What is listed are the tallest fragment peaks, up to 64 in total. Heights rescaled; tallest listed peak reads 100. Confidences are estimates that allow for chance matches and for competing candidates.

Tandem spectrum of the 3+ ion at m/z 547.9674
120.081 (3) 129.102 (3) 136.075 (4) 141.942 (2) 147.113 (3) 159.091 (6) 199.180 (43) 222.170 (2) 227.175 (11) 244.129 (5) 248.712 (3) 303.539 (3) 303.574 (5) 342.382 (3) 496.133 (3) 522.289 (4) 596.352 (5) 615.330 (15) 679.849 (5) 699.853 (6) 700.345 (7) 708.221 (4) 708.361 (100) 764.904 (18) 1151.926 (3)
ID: IIGEWSGFRPVRPQ, 99%
Modifications: none; Elemental formula: C76H116N22O19; Theoretical neutral mass: 1640.8787 Da; Backbone bonds with an ion: 7 of 13; Observed mass: 1640.880 Da
Peaks accounted for:
708.361: y12(2+)
199.180: a2
764.904: y13(2+)
615.330: y10(2+)
227.175: b2
699.853: y12-17(2+)
159.091: imm W
244.129: y2
679.849: y11(2+)
596.352: y5
522.289: y9(2+)
120.081: imm F

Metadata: Sampled organism(s): Bos taurus. Conditions of this sample: strain: German Holstein; material: kidney cortex and medulla; medium: total mixed ration, 15% crude protein. Proteolytic enzyme: trypsin. MS/MS acquired on Q Exactive HF.